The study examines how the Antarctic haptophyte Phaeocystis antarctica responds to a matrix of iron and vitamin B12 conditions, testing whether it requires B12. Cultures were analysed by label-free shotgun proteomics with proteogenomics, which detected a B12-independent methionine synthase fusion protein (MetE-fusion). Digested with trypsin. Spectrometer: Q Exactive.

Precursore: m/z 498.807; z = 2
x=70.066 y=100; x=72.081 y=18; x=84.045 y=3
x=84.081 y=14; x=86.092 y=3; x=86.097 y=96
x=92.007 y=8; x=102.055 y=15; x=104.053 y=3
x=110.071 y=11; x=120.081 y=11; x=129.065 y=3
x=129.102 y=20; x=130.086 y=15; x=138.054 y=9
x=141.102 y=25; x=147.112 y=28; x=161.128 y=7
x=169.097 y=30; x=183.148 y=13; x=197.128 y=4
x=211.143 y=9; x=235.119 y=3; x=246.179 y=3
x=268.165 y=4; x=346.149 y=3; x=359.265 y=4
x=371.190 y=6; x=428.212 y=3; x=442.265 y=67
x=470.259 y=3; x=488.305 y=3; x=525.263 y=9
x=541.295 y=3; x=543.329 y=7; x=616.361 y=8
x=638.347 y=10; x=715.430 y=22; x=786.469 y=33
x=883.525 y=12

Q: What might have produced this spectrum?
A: IPAVQELVK
Estimated probability: 99%

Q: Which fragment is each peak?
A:
| m/z | ion |
|---|---|
| 70.066 | imm(P) |
| 72.081 | imm(V) |
| 84.045 | imm(E-H2O) |
| 84.081 | imm(K-NH3) |
| 86.097 | imm(L/I) |
| 102.055 | imm(E) |
| 129.102 | y1-H2O |
| 130.086 | y1-NH3 |
| 141.102 | int(PA-CO) |
| 147.112 | y1 |
| 169.097 | int(PA) |
| 183.148 | a2 |
| 211.143 | b2 |
| 246.179 | y2 |
| 268.165 | int(PAV) |
| 359.265 | y3 |
| 371.190 | int(QEL) |
| 428.212 | int(AVQE) |
| 442.265 | y8 2+ |
| 470.259 | int(VQEL) |
| 488.305 | y4 |
| 525.263 | int(PAVQE) |
| 616.361 | y5 |
| 638.347 | b6 |
| 715.430 | y6 |
| 786.469 | y7 |
| 883.525 | y8 |

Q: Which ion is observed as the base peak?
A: The signal at m/z 70.066 is annotated imm(P): the immonium ion of proline.